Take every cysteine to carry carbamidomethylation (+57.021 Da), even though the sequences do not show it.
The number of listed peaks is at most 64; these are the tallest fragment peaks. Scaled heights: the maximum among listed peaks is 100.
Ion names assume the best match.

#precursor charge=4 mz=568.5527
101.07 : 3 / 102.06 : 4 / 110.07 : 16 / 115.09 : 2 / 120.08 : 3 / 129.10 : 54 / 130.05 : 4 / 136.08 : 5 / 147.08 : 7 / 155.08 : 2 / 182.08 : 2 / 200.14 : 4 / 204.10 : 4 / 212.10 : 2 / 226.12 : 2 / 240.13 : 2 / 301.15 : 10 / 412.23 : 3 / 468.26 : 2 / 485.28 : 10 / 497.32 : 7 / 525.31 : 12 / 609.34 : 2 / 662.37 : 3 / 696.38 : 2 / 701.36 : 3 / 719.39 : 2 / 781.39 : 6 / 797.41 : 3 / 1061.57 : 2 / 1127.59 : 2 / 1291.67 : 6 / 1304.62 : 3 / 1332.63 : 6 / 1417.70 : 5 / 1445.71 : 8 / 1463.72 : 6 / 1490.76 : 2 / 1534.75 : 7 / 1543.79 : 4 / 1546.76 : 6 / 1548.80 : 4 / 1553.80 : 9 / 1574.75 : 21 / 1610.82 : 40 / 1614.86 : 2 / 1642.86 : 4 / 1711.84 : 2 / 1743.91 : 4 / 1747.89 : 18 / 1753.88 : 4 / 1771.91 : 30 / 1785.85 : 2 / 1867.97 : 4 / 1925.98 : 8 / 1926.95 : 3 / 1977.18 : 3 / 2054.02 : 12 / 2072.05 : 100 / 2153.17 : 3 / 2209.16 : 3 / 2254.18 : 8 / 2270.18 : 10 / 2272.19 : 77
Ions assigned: 147.08 (y(1) +Q), 204.10 (y(2) +G), 301.15 (y(3) +P), 1061.57 (y(9)), 1291.67 (y(11) +TE), 1463.72 (y(13) +GD), 1534.75 (y(14) +A), 2072.05 (y(19)), 200.14 (b(2) +AK), 130.05 (y(1)-NH3), 1445.71 (y(13)-H2O), 2054.02 (y(19)-H2O), 102.06 (E immonium), 120.08 (F immonium)
Top candidate: AKPRNGLAGDTETFRKVEPGQ, probability 0.90
Error: +2.2 ppm | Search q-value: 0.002 | Protein: Chondroitin sulfate proteoglycan 4 (Cspg4, Q8VHY0) | Protein positions: 2267-2287 | Protein's organism: Mus musculus | Measured neutral mass: 2270.182 Da | Residues the ladder does not order: A1-K2, P3-L7, G9-D10, T11-E12, T13-E18

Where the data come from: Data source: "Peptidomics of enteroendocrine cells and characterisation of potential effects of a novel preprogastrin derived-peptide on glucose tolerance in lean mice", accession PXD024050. The sample was taken from Mus musculus. No protease step here; the peptides were measured undigested. Spectrometer: Q Exactive.